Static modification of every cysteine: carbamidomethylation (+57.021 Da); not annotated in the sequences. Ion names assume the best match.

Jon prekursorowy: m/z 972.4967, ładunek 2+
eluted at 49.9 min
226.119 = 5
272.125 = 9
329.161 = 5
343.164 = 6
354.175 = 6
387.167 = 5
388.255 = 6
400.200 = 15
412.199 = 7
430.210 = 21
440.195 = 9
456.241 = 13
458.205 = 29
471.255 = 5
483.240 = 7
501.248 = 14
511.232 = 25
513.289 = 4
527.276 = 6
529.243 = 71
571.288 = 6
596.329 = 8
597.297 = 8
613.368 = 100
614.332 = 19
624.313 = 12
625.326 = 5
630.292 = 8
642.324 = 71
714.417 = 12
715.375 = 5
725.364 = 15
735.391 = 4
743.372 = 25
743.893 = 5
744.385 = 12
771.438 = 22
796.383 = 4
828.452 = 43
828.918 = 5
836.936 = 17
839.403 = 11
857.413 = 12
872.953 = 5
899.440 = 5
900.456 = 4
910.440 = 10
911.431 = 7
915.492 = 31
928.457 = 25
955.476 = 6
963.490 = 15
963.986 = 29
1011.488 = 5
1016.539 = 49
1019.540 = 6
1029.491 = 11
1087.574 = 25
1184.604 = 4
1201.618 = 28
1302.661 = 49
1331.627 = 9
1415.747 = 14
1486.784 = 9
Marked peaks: -
Likeliest peptide: no reliable match
Precursor neutral mass: 1942.979 Da

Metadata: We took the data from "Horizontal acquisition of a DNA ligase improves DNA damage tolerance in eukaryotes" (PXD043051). Sample species: Adineta vaga. Recorded for this sample: material: whole animal soluble protein extract. Digested with trypsin. Mass spectrometer: timsTOF Pro.